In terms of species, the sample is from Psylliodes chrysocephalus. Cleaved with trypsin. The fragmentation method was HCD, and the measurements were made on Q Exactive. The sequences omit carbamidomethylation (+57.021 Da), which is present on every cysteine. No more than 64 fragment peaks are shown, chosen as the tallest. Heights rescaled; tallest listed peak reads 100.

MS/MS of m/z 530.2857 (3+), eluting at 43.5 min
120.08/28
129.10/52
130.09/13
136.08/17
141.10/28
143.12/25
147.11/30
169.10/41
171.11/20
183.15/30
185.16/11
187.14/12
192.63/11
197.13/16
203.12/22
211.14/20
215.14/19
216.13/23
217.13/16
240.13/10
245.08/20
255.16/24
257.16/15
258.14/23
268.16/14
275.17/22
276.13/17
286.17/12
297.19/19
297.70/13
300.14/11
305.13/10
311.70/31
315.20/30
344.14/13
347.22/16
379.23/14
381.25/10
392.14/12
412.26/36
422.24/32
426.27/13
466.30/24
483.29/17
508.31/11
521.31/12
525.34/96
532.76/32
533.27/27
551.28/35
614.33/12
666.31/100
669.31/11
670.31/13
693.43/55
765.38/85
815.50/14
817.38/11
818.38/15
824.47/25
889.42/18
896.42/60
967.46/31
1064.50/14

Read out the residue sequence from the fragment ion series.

Converting the precursor at m/z 530.2857 (3+) to neutral mass gives 1587.835 Da.

Stepping through the y ions from the C-terminus, beginning from water plus a proton (19.018):
y1 147.11: +128.09 = K
y2 275.17: +128.06 = Q
y3 422.24: +147.07 = F
y4 551.28: +129.04 = E
y5 666.31: +115.03 = D
y6 765.38: +99.07 = V
y7 896.42: +131.04 = M
y8 967.46: +71.04 = A
y9 1064.50: +97.04 = P
Step from the last y ion to MH+: 524.34 = a gap, not read here

b fragments, read from the N-terminus, starting with one proton (1.007):
b2 216.13: +215.12 = a gap that could be K + S
b3 315.20: +99.07 = V
b4 412.26: +97.06 = P
b5 525.34: +113.08 = L/I
b7 693.43: +168.09 = a gap that could be A + P
b8 824.47: +131.04 = M

That gives (215.12 Da)VPLPAMVDEFQK; these steps do not settle the rest. L is written for L/I.

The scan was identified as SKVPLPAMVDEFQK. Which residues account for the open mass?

SK weighs 215.127, for the gap of 215.12.
The peptide's calculated mass is 1587.833 Da.

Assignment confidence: 99%
Marked peaks: 120.08 = imm F | 129.10 = y1-H2O | 130.09 = y1-NH3 | 141.10 = int(PA-CO) | 147.11 = y1 | 169.10 = int(PA) | 183.15 = int(PL-CO) | 197.13 = int(VP) | 211.14 = int(PL) | 216.13 = b2 | 245.08 = int(DE) | 257.16 = y2-H2O | 258.14 = y2-NH3 | 275.17 = y2 | 276.13 = int(FQ) | 297.19 = b3-H2O | 300.14 = int(PAM) | 311.70 = b6^2 | 315.20 = b3 | 344.14 = int(VDE) | 347.22 = b7^2 | 379.23 = int(PLPA) | 392.14 = int(DEF) | 412.26 = b4 | 422.24 = y3 | 508.31 = b5-NH3 | 525.34 = b5 | 532.76 = y9^2 | 551.28 = y4 | 666.31 = y5 | 693.43 = b7 | 765.38 = y6 | 824.47 = b8 | 896.42 = y7 | 967.46 = y8 | 1064.50 = y9